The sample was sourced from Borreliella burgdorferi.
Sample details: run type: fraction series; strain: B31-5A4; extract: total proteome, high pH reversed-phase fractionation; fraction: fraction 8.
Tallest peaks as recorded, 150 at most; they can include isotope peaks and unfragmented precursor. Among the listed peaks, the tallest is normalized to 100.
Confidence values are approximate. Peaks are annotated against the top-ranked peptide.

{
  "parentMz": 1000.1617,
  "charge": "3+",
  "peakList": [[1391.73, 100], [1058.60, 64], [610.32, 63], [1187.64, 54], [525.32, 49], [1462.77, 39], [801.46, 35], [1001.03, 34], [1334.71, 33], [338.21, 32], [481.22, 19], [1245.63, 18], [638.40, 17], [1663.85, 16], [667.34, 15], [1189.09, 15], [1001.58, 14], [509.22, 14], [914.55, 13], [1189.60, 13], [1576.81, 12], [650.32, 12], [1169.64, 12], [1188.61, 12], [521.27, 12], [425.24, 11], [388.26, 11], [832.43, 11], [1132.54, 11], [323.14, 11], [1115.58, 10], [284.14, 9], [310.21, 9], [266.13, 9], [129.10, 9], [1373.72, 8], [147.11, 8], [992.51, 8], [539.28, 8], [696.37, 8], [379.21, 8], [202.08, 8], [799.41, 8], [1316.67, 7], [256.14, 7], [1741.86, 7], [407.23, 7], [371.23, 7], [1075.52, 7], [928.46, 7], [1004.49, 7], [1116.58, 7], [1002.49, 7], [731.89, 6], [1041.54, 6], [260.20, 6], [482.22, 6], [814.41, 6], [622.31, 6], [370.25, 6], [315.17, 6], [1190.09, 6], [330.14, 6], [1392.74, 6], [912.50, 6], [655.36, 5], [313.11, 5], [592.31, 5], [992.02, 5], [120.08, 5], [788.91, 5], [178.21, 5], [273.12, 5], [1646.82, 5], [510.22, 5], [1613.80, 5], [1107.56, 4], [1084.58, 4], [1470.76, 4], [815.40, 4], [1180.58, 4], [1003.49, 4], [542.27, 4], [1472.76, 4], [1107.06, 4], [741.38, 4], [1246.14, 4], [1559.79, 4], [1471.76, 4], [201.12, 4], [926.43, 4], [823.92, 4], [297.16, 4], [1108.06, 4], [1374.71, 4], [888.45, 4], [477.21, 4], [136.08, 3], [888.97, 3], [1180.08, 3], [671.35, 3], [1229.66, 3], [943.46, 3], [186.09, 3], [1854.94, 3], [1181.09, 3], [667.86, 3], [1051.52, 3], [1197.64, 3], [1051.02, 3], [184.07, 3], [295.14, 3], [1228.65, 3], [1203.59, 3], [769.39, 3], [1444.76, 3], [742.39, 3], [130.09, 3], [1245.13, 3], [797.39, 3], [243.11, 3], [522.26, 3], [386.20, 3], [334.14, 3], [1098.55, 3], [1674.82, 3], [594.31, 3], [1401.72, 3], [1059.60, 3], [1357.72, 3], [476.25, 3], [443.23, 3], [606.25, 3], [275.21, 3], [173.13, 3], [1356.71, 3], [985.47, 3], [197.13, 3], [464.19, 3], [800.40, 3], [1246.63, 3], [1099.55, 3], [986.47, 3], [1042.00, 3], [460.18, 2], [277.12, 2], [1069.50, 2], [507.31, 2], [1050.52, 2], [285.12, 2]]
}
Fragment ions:
  147.11 y1 +K
  260.20 y2 +I
  388.26 y3 +Q
  525.32 y4 +H
  638.40 y5 +I
  801.46 y6 +Y
  914.55 y7 +I
  1058.60 y9 +GS
  1187.64 y10 +E
  1334.71 y11 +F
  667.86 y11^2+
  1391.73 y12 +G
  696.37 y12^2+
  1462.77 y13 +A
  731.89 y13^2+
  1576.81 y14 +N
  788.91 y14^2+
  1663.85 y15 +S
  832.43 y15^2+
  888.97 y16^2+ +I
  129.10 y1-H2O
  130.09 y1-NH3
  370.25 y3-H2O
  371.23 y3-NH3
  507.31 y4-H2O
  1169.64 y10-H2O
  1373.72 y12-H2O
  1374.71 y12-NH3
  1444.76 y13-H2O
  1559.79 y14-NH3
  1646.82 y15-NH3
  823.92 y15-NH3^2+
  173.13 int(IS-CO)
  184.07 int(SN-H2O)
  186.09 int(NA)
  201.12 int(IS)
  202.08 int(SN)
  243.11 int(NAG)
  266.13 int(HQ)
  273.12 int(SNA)
  277.12 int(FE)
  297.16 int(ISN-H2O)
  315.17 int(ISN)
  330.14 int(SNAG)
  334.14 int(GFE)
  379.21 int(IHQ)
  386.20 int(ISNA)
  542.27 int(YIHQ)
  120.08 Imm-F
  136.08 Imm-Y
  1059.60 y9 iso1
  1392.74 y12 iso1
Best match: [Acetyl]-S[Phospho]LEEPM[Oxidation]RQIISNAGFEGSIYIHQIK, probability 90%
Modified residues: acetylation on the N-terminus, phosphorylation on S1 and oxidation on M6; Molecular formula: C129H205N34O44PS; Calculated mass: 2997.4307 Da; Backbone bonds with an ion: 15 of 24; Neutral mass: 2997.463 Da